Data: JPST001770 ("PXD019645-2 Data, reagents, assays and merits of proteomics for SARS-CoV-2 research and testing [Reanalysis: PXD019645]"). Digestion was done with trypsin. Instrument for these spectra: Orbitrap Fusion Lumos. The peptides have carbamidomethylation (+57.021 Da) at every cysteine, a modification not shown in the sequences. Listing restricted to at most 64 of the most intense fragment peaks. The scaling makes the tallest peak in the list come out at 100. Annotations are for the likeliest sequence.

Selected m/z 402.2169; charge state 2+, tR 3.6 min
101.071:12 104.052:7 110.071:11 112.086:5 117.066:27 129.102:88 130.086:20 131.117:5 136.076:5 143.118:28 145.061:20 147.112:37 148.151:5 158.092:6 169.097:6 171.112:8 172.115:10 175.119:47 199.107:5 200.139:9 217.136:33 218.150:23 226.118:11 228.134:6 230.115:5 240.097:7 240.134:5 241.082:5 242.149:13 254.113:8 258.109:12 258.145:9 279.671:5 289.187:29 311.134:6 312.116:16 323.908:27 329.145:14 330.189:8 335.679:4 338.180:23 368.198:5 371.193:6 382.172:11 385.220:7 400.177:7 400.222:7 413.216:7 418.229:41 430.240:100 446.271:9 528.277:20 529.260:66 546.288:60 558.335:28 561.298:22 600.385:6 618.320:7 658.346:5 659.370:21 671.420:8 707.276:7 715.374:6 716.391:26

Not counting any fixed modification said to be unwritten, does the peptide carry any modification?
Negative.

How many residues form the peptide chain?
Residues: 8.

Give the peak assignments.
y1+ (147.11) | y2+ (218.15) | y3+ (289.19) | y4+ (418.23) | y5+ (546.29) | y6+ (659.37) | y6++ (330.19) | y7+ (716.39) | b2+ (145.06) | b3+ (258.15) | y1-H2O+ (129.10) | y1-NH3+ (130.09) | y2-H2O+ (200.14) | y4-H2O+ (400.22) | y5-H2O+ (528.28) | y5-NH3+ (529.26) | b3-H2O+ (240.13) | a2+ (117.07) | int QEA-H2O (311.13) | int QEA (329.15) | int LQE (371.19) | immonium Q (101.07)

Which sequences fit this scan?
1) SGLQEAAK: 0.99

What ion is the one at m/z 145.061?
m/z 145.061 = b2+; the first 2 residues (SG), charge 1+.

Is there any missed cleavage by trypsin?
None present.

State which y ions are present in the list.
y1, y2, y3, y4, y5, y6 and y7.

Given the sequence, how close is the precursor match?
The calculated value is m/z 402.2165, and the resulting error is +1.0 ppm.